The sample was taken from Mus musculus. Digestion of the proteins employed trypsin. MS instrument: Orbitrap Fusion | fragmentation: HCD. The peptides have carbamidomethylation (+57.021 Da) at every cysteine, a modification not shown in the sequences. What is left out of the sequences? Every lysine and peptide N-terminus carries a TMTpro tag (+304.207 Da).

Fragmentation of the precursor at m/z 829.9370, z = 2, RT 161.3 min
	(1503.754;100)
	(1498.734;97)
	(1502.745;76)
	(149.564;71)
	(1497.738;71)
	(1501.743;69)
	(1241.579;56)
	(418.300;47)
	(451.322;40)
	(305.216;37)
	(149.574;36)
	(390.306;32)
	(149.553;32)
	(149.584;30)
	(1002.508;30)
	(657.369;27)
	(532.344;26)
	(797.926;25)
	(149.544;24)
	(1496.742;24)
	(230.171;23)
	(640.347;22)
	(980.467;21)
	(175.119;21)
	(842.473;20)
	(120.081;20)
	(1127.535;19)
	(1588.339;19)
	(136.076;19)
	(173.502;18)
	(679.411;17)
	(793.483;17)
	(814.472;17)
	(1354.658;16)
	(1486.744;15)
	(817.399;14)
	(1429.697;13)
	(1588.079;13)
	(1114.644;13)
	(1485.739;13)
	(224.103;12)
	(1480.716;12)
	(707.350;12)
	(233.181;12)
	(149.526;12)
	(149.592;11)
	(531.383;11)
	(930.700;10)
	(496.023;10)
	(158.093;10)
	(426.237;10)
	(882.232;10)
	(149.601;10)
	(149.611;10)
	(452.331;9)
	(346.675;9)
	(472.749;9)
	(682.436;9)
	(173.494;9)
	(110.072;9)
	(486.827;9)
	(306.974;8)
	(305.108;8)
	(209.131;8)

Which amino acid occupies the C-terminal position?
Arginine [R].

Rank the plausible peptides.
INFYCPGSALGR - 99%

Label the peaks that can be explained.
imm(F) = 120.081 | imm(Y) = 136.076 | y1-NH3 = 158.093 | y1 = 175.119 | cleaved tag = 305.216 | a1 = 390.306 | b1 = 418.300 | int PGSAL = 426.237 | b2 = 532.344 | y7-NH3 = 640.347 | y7 = 657.369 | b3 = 679.411 | y8 = 817.399 | b4 = 842.473 | y9 = 980.467 | b5 = 1002.508 | y10 = 1127.535 | y11 = 1241.579